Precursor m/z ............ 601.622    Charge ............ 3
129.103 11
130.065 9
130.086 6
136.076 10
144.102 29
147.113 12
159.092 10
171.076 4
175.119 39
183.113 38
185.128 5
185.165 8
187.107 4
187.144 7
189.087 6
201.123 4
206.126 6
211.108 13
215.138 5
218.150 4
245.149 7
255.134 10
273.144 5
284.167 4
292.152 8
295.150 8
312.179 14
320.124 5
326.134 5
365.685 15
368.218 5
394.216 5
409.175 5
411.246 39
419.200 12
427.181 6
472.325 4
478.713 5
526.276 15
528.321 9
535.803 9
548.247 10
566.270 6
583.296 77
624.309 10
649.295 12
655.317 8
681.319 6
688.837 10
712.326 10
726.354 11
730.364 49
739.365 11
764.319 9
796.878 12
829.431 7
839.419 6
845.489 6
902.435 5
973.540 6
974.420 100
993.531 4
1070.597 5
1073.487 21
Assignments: 175.119 (y1), 183.113 (a2), 206.126 (y3^2), 211.108 (b2), 292.152 (y5^2), 295.150 (y2-17), 312.179 (y2), 320.124 (int. FGD), 326.134 (b3), 365.685 (y6^2), 394.216 (y3-17), 409.175 (b4-18), 411.246 (y3), 427.181 (b4), 478.713 (b8-18^2), 526.276 (y4), 548.247 (int. ERFD), 566.270 (y5-17), 583.296 (y5), 624.309 (y10^2), 688.837 (y11^2), 712.326 (b6), 730.364 (y6), 739.365 (y12^2), 796.878 (y13^2), 829.431 (y7), 974.420 (b8), 1073.487 (b9)
Match: (-17.03)-QVDTERFDVFGDVHR
ID confidence: very strong, 99%
Calculated mass: 1801.8384 Da
Cleavages seen: 12 of 14
Order not fixed by the main ion series: Q1-V2, F7-D8

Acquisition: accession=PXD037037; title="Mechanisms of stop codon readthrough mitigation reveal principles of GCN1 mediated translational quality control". Organisms in this study: Caenorhabditis elegans and Homo sapiens. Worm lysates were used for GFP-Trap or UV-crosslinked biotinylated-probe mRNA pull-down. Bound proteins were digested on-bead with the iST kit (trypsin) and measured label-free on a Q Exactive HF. Protease used: trypsin. Peptides were fragmented with HCD and the spectra were recorded on Q Exactive HF.